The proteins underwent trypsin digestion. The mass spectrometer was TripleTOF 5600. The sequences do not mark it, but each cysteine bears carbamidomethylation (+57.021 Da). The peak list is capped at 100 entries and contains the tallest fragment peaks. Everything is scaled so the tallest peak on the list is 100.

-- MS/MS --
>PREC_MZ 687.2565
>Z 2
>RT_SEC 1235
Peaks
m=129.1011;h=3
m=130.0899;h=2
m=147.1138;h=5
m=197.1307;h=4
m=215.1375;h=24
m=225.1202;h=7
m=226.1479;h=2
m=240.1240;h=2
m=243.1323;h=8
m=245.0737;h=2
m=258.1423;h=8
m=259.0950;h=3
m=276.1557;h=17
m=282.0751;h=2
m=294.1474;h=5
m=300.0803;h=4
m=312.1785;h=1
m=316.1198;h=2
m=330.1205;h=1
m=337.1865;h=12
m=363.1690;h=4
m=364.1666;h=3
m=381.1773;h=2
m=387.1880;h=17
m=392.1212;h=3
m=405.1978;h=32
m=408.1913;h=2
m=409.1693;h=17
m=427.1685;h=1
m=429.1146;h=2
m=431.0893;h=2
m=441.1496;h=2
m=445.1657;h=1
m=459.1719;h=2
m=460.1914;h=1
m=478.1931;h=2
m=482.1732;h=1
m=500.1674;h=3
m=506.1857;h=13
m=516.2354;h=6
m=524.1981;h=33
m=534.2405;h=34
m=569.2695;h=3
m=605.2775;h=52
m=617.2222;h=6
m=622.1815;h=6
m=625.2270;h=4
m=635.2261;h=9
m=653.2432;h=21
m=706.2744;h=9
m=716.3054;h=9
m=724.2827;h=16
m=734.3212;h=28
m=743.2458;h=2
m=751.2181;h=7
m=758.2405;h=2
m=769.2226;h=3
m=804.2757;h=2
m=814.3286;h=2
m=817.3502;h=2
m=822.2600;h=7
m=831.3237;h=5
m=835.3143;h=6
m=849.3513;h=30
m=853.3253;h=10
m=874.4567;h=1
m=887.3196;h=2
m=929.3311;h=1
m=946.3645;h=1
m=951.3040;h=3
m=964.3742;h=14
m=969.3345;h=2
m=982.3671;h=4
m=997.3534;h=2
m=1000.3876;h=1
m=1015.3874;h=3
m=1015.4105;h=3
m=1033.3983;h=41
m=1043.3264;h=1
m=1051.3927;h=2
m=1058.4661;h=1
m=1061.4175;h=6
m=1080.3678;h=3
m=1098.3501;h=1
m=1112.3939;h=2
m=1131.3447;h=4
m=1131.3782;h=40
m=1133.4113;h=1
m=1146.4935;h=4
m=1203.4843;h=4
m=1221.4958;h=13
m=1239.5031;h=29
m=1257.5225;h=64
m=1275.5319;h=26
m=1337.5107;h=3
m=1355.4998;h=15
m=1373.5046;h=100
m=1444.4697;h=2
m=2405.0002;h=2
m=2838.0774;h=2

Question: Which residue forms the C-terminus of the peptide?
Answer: Lysine, K.

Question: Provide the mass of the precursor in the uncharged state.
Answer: 1372.498 Da, found by subtracting 1.00728 from the m/z and multiplying the difference by 2.

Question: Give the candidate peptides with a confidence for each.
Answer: EIS(+79.97)DDEAEEEK
ID confidence: 0.99

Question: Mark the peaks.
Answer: y1-H2O = 129.1011 | y1 = 147.1138 | a2 = 215.1375 | b2-H2O = 225.1202 | b2 = 243.1323 | y2-H2O = 258.1423 | y2 = 276.1557 | y3-H2O = 387.1880 | b3-H2O = 392.1212 | y3 = 405.1978 | EAEE internal = 459.1719 | y4-H2O = 516.2354 | y4 = 534.2405 | y5 = 605.2775 | b5-H2O = 622.1815 | y6-H2O = 716.3054 | y6 = 734.3212 | b6-H2O = 751.2181 | b6 = 769.2226 | b7-H2O = 822.2600 | y7 = 849.3513 | y8-H2O = 946.3645 | b8-H2O = 951.3040 | y8 = 964.3742 | y9-H3PO4 = 1033.3983 | b9 = 1098.3501 | y9 = 1131.3782 | precursor = 1373.5046